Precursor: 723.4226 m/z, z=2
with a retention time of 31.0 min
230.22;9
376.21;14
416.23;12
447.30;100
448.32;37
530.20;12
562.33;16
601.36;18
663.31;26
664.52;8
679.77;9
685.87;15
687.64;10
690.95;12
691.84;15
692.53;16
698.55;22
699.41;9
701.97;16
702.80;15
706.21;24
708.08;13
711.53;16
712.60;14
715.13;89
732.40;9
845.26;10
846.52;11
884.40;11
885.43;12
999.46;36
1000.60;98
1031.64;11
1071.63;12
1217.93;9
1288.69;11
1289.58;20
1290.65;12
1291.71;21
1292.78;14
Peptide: [TMT6plex]-GENALK[Acetyl]DAK[TMT6plex]
Reliability: very strong, 99%
Modified residues: a TMT 6/10/11-plex tag on the N-terminus, acetylation on K6 and a TMT 6/10/11-plex tag on K9
Formula: C57[13C]8H110N14[15N]2O20
Precursor error: +1.0 ppm
Species: Homo sapiens
Neutral mass: 1444.831 Da
Peak assignments: {"y2+": 447.30, "y2+ isotope": 448.32, "b7+": 999.46, "b4+": 601.36, "y3+": 562.33, "y1+": 376.21, "b3+": 530.20, "b2+": 416.23, "b6+": 884.40, "y4+": 732.40}

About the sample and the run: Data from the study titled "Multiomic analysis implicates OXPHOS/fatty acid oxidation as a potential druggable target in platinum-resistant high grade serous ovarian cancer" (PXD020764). This sample is of Homo sapiens origin. Recorded for this sample: material: cells; health: high grade serous ovarian cancer; extract: acetyl-lysine peptide enrichment (acetylome); multiplexed conditions: cell line pairs (platinum-sensitive and resistant), carboplatin 8 h, 24 h or vehicle, plus bridge channel. Enzyme used for proteolysis: trypsin. MS instrument: Orbitrap Fusion | fragmentation: CID. Fragment tolerance: 0.5 m/z.